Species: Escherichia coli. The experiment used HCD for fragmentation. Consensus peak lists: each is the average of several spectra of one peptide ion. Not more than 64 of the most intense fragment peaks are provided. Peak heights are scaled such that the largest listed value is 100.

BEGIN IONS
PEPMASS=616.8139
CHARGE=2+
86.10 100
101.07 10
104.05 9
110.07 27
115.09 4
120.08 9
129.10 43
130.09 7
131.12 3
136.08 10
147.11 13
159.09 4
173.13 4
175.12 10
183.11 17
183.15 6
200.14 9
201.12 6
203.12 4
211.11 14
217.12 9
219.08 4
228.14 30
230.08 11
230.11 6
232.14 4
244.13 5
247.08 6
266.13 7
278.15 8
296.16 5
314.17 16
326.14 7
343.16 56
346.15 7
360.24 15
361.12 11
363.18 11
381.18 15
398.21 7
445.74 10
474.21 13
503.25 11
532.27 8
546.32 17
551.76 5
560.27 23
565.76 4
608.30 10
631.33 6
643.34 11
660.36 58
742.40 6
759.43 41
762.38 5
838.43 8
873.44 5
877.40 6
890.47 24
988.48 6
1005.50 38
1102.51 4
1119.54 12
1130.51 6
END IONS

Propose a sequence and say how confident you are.
LNDMVNWGRK
Match confidence: 0.99
Next best: none

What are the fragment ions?
immonium L/I 86.10; y5 660.36; b3 343.16; y1-H2O 129.10; y6 759.43; y8 1005.50; b2 228.14; y7 890.47; y9++ 560.27; y4 546.32; y3 360.24; b2-NH3 211.11; y1 147.11; b4 474.21; y9 1119.54; y8++ 503.25; y5-NH3 643.34; internal ND 230.08; internal NDM 361.12; y7++ 445.74; parent-NH3++ 608.30; a2 200.14; immonium M 104.05; b3-NH3 326.14; internal DMV 346.15; y1-NH3 130.09; y8-NH3 988.48; y6-NH3 742.40; internal DM 247.08; y9-NH3++ 551.76; y7-NH3 873.44; y9-NH3 1102.51; immonium W 159.09; internal DM-CO 219.08

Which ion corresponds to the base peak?
The signal at m/z 86.10 corresponds to immonium L/I, namely the immonium ion of leucine or isoleucine.

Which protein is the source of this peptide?
NADH-quinone oxidoreductase subunit B (nuoB, P0AFC7), residues 42 to 51.

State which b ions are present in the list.
b2, b3 and b4.